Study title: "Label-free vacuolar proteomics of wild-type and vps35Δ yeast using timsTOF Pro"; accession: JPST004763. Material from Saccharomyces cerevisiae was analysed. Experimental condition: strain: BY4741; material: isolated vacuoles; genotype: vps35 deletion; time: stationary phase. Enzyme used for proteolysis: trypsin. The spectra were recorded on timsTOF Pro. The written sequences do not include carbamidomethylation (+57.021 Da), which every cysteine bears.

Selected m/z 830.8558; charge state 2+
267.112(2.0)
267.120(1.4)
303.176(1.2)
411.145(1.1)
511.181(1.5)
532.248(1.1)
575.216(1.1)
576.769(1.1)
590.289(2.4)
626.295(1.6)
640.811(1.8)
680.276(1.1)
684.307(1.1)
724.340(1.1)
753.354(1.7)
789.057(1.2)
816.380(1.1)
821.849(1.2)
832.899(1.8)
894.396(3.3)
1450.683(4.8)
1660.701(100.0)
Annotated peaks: 267.120 -> a2 | 303.176 -> y2 | 511.181 -> b4 | 590.289 -> y5 | 626.295 -> y10++ | 753.354 -> y6 | 821.849 -> prec-H2O++ | 1660.701 -> prec
Rank 1: YMDTPYHYASEQR (fairly confident, 90%)
Modified residues: none | Calculated monoisotopic mass: 1659.6988 Da | Cleavages seen: 5 of 12 | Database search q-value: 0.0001